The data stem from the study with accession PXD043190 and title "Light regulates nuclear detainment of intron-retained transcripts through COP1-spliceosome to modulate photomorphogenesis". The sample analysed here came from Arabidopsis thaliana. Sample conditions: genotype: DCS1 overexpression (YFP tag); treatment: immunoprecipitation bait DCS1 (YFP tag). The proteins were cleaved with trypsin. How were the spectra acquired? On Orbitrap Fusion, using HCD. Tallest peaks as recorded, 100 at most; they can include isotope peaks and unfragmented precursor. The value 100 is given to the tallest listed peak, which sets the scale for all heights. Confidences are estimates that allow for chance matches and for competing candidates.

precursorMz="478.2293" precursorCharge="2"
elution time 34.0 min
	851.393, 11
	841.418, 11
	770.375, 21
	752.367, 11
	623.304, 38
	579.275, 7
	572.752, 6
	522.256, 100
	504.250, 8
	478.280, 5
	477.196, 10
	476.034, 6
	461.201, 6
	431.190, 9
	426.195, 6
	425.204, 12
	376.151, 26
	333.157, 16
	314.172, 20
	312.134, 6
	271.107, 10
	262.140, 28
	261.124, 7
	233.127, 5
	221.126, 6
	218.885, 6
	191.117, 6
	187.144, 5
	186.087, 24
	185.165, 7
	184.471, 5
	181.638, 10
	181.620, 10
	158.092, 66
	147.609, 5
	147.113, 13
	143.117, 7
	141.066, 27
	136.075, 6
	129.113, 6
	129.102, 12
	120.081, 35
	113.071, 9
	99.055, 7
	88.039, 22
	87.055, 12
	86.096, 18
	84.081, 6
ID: NAFTPYDK (prob. 0.99)
Mods: none
Theoretical neutral mass: 954.4447 Da
Precursor error: -0.7 ppm
Cleavages seen: 7 of 7
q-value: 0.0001
Precursor neutral mass: 954.444 Da
Peptide ends: one end was not made by the enzyme
Order taken from the database: none
Peak identities:
ion	m/z
y1	147.113
y2	262.140
y3	425.204
y4	522.256
y5	623.304
y6	770.375
y7	841.418
b2	186.087
b3	333.157
y1-H2O	129.102
y4-H2O	504.250
y6-H2O	752.367
a1	87.055
a2	158.092
int. PY-CO	233.127
int. PY	261.124
int. PYD	376.151
int. TPYD	477.196
imm. K-NH3	84.081
imm. D	88.039
imm. F	120.081
imm. Y	136.075